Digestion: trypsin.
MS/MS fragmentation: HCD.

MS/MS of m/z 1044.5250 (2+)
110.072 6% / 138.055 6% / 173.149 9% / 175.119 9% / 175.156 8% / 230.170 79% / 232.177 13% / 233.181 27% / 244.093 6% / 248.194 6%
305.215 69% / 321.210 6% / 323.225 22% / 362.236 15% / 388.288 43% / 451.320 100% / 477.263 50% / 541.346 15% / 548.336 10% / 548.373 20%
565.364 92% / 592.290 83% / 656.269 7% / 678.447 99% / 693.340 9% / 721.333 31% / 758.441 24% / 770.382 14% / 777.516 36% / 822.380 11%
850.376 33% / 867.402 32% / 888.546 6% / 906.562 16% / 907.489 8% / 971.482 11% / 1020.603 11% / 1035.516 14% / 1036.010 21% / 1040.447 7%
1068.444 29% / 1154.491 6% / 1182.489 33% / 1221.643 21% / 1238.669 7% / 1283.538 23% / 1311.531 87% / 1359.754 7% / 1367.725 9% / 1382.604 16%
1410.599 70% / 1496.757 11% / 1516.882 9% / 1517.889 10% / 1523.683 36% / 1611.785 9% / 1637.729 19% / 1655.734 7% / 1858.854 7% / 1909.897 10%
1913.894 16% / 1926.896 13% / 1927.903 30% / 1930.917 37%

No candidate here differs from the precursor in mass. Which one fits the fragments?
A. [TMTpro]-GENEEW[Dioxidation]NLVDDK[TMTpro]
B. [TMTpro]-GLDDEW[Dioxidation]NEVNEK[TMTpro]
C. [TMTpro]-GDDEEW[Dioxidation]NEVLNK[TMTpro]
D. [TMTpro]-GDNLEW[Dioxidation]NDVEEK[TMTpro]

Answer: C
How many b and y ions match? 3 for A, 3 for B, 21 for C and 5 for D.

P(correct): 0.90
Fragment matches: y1 451.320, y3 678.447, y2 565.364, b8 1311.531, b3 592.290, b9 1410.599, whole tag 305.215, b2 477.263, y4 777.516, b10 1523.683, b5 850.376, b7 1182.489, b4 721.333, b6 1068.444, a8 1283.538, precursor-NH3 2+ 1036.010, y7-NH3 1221.643, b11 1637.729, y5 906.562, a9 1382.604, b1 362.236, precursor-H2O 2+ 1035.516, a5 822.380, y6 1020.603, y9 1496.757, y2-NH3 548.336, y10 1611.785, a4 693.340, y8 1367.725, y7 1238.669, a6 1040.447, internal NE 244.093, a7 1154.491, y5-H2O 888.546